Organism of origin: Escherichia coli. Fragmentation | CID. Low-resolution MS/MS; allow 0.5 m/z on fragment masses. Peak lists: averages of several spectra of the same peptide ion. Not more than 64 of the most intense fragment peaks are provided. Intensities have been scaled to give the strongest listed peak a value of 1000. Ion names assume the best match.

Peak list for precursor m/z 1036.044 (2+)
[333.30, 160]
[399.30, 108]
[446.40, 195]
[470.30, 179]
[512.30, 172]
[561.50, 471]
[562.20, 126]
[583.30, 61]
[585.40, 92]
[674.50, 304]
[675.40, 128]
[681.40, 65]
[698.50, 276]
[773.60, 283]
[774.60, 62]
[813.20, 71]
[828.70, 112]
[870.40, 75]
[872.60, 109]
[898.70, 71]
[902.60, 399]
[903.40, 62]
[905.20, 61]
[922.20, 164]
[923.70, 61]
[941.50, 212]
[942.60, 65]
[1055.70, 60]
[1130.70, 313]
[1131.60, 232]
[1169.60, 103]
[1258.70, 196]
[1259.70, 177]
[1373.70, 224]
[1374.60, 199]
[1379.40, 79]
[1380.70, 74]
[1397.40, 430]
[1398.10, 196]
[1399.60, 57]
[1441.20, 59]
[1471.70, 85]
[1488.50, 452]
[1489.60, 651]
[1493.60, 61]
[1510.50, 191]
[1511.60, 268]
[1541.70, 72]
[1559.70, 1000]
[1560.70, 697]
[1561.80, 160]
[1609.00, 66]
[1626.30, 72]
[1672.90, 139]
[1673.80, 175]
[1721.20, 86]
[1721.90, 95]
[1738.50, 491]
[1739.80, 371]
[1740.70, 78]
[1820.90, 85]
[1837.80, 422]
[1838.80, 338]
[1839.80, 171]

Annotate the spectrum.
333.30: y3 +VSK
446.40: y4 +I
561.50: y5 +D
674.50: y6 +I
773.60: y7 +V
902.60: y8 +E
1130.70: y10 +LD
1258.70: y11 +Q
1373.70: y12 +D
1488.50: y13 +D
1559.70: y14 +A
1672.90: y15 +I
872.60: y16(2+) +A
922.20: y17(2+) +V
399.30: b4
512.30: b5 +I
583.30: b6 +A
698.50: b7 +D
813.20: b8 +D
941.50: b9 +Q
1169.60: b11 +LD
1837.80: b17
1471.70: y13-NH3
1541.70: y14-H2O
681.40: b7-NH3
923.70: b9-H2O
1380.70: b13-NH3
1493.60: b14-NH3
1609.00: b15-NH3
1721.90: b16-NH3
1820.90: b17-NH3
675.40: y6+i
774.60: y7+i
903.40: y8+i
942.60: b9+i
1131.60: y10+i
1259.70: y11+i
1374.60: y12+i
1560.70: y14+i
1673.80: y15+i
1838.80: b17+i

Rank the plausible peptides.
1. IDVAIADDQLDEVIDIVSK | confident, 99%

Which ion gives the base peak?
m/z 1559.70 is due to y14, that is, the last 14 residues (ADDQLDEVIDIVSK), charge 1+.

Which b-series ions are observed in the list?
b4, b5, b6, b7, b8, b9, b11 and b17.

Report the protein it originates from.
Nitrogen regulatory protein GlnK (glnK, P0AC55), residues 61 to 79.